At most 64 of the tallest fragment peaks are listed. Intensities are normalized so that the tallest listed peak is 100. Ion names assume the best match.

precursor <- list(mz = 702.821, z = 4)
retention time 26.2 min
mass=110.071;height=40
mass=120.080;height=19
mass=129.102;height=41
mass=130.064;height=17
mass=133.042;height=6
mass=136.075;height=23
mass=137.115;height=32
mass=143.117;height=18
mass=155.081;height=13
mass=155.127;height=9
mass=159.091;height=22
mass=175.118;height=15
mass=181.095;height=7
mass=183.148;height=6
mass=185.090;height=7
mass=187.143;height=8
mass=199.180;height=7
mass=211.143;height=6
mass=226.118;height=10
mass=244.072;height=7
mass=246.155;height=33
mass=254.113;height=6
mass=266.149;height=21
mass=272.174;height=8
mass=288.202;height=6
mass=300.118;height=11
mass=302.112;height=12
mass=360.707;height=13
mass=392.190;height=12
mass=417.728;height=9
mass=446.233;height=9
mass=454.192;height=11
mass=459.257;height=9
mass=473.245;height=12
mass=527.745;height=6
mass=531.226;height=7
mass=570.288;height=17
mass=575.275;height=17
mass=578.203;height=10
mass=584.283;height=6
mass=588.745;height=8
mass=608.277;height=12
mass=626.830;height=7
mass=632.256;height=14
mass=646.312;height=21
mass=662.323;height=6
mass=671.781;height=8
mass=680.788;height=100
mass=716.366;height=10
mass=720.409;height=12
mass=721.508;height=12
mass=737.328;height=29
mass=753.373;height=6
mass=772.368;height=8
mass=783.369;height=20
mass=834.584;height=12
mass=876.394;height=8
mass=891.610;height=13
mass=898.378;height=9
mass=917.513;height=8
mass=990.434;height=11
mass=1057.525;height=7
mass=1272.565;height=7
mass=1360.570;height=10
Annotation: 175.118 [y1+], 246.155 [y2+], 446.233 [y4+], 575.275 [y5+], 646.312 [y6+], 783.369 [y7+], 392.190 [y7++], 588.745 [y10++], 632.256 [y11++], 1360.570 [y12+], 680.788 [y12++], 454.192 [y12+++], 737.328 [y13++], 671.781 [y12-H2O++], 183.148 [int(LP-CO)], 185.090 [int(PS)], 211.143 [int(LP)], 300.118 [int(PSD)], 302.112 [int(DW)], 578.203 [int(PSDYD)], 110.071 [immonium H], 136.075 [immonium Y], 159.091 [immonium W]
Possible sequences:
1. [Carbamyl]-M[Oxidation]DKEETKDWILPSDYDHAEAEAR - 0.90
Formula: C119H178N32O45S
Intensity explained: 49%
Cleavages seen: 10 of 22
Taxon: Homo sapiens
Measured neutral mass: 2807.255 Da
Residues whose order the peaks leave open: M1-I10, D14-D16, A20-E21

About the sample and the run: The sample was taken from Homo sapiens. Recorded for this sample: material: primary proximal tubular epithelial cells; method: SILAC spike-in (heavy reference), Q Exactive. Peptides were fragmented with HCD.